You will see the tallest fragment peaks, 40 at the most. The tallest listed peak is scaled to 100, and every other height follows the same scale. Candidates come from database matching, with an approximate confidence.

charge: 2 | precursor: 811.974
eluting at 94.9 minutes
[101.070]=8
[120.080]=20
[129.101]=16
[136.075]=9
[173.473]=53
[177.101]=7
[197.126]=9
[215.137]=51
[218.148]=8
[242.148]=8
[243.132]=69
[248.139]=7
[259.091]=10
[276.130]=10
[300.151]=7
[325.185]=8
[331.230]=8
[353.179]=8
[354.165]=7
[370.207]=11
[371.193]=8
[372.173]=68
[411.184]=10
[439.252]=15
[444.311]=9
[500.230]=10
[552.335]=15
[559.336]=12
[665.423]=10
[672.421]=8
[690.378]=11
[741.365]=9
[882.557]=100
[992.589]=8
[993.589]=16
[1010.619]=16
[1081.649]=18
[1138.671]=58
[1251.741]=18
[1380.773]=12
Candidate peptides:
1. IEELGAQPLIDLIAK (99%)
Cleavages seen: 11 of 14 | Order not shown by the fragments: I1-E2, P8-L9, A14-K15
Fragment ions: 882.56 is y8+ | 243.13 is b2+ | 372.17 is b3+ | 1138.67 is y11+ | 215.14 is a2+ | 1081.65 is y10+ | 1251.74 is y12+ | 993.59 is y9-NH3+ | 129.10 is y1-H2O+ | 1010.62 is y9+ | 439.25 is int. PLID | 552.34 is int. PLIDL | 559.34 is y5+ | 1380.77 is y13+ | 370.21 is int. LGAQ | 259.09 is int. EE | 444.31 is y4+ | 741.37 is b7+ | 242.15 is int. LGA | 218.15 is y2+ | 101.07 is imm. Q | 672.42 is y6+ | 331.23 is y3+ | 992.59 is y9-H2O+ | 354.17 is b3-H2O+ | 300.15 is int. ELG

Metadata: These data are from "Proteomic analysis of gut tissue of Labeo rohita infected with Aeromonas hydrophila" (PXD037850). The sample originates from Labeo rohita. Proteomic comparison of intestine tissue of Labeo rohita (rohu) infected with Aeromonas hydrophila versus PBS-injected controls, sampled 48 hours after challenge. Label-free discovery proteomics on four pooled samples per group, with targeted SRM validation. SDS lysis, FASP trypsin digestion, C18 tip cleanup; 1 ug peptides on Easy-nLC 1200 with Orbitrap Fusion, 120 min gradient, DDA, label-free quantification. Conditions of this sample: material: intestine tissue; treatment: vehicle (PBS injection); time: 48 hours post infection. Proteins were cut into peptides with trypsin. MS/MS on Orbitrap Fusion, fragmentation by HCD.